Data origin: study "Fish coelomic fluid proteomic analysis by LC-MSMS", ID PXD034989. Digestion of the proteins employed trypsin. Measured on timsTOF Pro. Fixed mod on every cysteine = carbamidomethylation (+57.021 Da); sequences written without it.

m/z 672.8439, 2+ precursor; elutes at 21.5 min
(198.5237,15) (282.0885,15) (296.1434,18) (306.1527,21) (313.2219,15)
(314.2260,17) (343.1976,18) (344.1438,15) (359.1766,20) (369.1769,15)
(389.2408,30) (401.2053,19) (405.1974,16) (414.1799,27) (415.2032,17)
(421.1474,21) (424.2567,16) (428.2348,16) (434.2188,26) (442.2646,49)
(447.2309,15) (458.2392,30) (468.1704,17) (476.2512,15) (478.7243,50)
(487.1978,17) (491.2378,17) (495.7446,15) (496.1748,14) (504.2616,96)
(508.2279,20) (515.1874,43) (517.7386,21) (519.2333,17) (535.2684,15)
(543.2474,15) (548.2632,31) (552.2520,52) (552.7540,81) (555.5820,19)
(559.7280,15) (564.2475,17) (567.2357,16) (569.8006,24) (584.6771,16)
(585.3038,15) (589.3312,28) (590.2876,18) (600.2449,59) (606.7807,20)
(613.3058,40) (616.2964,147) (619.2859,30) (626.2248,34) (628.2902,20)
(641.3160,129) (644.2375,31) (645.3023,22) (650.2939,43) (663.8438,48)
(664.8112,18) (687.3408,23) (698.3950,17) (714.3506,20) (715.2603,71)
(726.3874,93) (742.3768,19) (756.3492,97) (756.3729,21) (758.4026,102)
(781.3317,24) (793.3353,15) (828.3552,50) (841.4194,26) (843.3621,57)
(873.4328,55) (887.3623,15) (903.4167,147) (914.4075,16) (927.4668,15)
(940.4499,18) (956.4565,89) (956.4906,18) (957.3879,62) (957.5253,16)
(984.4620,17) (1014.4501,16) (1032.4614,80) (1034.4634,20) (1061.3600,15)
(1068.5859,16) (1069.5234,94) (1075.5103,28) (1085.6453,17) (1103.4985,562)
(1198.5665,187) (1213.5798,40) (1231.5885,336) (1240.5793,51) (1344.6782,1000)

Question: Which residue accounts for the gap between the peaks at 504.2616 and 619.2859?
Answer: Between the peaks lies a gap of 115.0243, matching aspartate (D), for which the residue mass is 115.0269.

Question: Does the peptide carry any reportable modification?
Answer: Nope.

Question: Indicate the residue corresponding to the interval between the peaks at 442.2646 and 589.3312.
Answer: Here the gap is 147.0666, a match for phenylalanine (F) with its residue mass of 147.0684.

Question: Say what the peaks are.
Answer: y3 +IEK (389.2408), y4 +D (504.2616), y5 +D (619.2859), y6 +H (756.3492), y7 +F (903.4167), y8 +E (1032.4614), y9 +A (1103.4985), y9++ (552.2520), y10 +K (1231.5885), y10++ (616.2964), b3 +LKA (313.2219), b4 +E (442.2646), b5 +F (589.3312), b6 +H (726.3874), b7 +D (841.4194), b8 +D (956.4565), b8++ (478.7243), b9 +I (1069.5234), b9++ (535.2684), b10 +E (1198.5665), y8-H2O (1014.4501), y8-NH3++ (508.2279), y9-H2O++ (543.2474), y10-H2O (1213.5798), b4-H2O (424.2567), a6 (698.3950), p-H2O++ (663.8438), p (1344.6782), DDI internal (344.1438), KAEF internal (476.2512), FHDD internal (515.1874)

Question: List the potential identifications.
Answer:
1) LKAEFHDDIEK (confidence 0.90)
2) IKAEFHDDIEK (confidence 0.10)
I/L variants: identical fragment masses.

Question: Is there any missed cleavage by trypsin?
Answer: Yes: after K2 (1 in all).

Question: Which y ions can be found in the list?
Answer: y3, y4, y5, y6, y7, y8, y9 and y10.